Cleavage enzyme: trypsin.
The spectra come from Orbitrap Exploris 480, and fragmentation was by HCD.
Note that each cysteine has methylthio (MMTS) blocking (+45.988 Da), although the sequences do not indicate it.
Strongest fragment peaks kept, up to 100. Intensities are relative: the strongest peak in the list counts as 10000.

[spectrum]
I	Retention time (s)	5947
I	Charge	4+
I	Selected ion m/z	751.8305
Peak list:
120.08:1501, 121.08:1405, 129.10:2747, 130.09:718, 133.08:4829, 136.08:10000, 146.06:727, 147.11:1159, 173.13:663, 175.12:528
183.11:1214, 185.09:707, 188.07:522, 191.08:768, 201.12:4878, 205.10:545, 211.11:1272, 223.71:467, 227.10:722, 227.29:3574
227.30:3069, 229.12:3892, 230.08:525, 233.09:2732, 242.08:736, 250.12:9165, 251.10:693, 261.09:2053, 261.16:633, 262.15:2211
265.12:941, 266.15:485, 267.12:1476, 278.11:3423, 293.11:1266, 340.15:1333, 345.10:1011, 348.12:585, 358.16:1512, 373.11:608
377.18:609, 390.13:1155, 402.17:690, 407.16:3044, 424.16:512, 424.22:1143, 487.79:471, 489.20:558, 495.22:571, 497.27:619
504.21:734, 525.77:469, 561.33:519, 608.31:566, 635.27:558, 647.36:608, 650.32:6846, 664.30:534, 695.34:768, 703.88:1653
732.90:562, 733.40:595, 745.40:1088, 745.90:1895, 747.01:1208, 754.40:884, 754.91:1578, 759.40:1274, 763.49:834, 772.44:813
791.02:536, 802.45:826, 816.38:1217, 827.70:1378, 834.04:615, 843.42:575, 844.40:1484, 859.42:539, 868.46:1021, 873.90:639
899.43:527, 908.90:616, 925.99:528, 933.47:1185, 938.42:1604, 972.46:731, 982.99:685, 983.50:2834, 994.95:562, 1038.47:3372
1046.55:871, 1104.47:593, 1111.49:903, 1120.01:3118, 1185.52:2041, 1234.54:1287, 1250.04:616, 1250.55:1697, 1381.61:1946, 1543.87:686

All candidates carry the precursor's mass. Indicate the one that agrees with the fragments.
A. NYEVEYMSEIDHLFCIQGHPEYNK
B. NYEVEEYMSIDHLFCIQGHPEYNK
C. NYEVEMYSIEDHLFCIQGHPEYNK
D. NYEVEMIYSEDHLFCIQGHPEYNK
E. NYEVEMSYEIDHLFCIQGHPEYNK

Choice C (NYEVEMYSIEDHLFCIQGHPEYNK).

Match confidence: very strong
Assigned peaks:
120.08 → F immonium
129.10 → y1-H2O
130.09 → y1-NH3
136.08 → Y immonium
147.11 → y1
173.13 → SI-CO internal
183.11 → SI-H2O internal
201.12 → SI internal
211.11 → EV-H2O internal
227.10 → PE internal
229.12 → EV internal
233.09 → YS-H2O internal
250.12 → a2
251.10 → YS internal
261.09 → b2-NH3
261.16 → y2
265.12 → YE-CO internal
278.11 → b2
293.11 → YE internal
340.15 → EVE-H2O internal
358.16 → EVE internal
390.13 → b3-NH3
407.16 → b3
424.16 → EMY internal
424.22 → y3
489.20 → b4-NH3
495.22 → IEDH internal
504.21 → PEYN internal
635.27 → b5
650.32 → y5
747.01 → y18+++
816.38 → y13++
844.40 → y7
873.90 → y14++
938.42 → y15++
972.46 → y8
994.95 → y16++
1038.47 → y17++
1111.49 → b9-H2O
1120.01 → y18++
1185.52 → y19++
1234.54 → y10
1250.04 → y20++
1250.55 → y20++ isotope
1381.61 → y11